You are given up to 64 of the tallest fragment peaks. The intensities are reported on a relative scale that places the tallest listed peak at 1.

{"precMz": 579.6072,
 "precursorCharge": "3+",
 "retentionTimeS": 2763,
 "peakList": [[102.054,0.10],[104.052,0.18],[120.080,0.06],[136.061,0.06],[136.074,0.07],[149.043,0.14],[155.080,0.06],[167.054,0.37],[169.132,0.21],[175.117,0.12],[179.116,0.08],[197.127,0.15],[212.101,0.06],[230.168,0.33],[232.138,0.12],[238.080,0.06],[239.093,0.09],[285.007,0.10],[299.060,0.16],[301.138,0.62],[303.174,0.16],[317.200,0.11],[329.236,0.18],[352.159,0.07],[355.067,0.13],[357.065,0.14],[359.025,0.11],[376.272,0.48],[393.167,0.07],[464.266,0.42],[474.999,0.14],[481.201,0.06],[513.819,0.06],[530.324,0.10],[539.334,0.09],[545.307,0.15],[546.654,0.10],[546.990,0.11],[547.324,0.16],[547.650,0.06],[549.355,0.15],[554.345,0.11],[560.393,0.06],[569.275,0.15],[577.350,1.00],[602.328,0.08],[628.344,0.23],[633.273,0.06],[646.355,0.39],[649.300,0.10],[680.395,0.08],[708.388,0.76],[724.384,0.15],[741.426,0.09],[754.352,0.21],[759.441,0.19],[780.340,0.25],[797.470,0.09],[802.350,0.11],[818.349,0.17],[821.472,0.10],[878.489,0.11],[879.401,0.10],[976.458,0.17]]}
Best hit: (+229.16)-SFLMLGQS(+79.97)NM(+15.99)AGR
Est. probability: 99%
Monoisotopic mass: 1735.7990 Da
Bond coverage: 9 of 12
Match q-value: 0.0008
Organism: Clostridium acetobutylicum
Precursor neutral mass: 1735.800 Da
Interpreted peaks:
immonium M	104.052
immonium F	120.080
y1	175.117
cleaved tag	230.168
y2	232.138
y3	303.174
b1	317.200
b2	464.266
a3	549.355
b3	577.350
y6-H3PO4	633.273
a4	680.395
b4	708.388
y8-H3PO4	818.349
b5	821.472
b6	878.489

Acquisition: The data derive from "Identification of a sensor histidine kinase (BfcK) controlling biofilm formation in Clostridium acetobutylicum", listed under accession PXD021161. The material is from Clostridium acetobutylicum. Cells ground in liquid nitrogen, lysed in urea, trypsin digested, TMT labelled, high-pH reverse-phase fractionation, IMAC phosphopeptide enrichment, LC-MS/MS on Q Exactive. Sample details: medium: P2 fermentation medium. Digestion was done with trypsin. The instrument was Q Exactive, and the fragmentation method was HCD.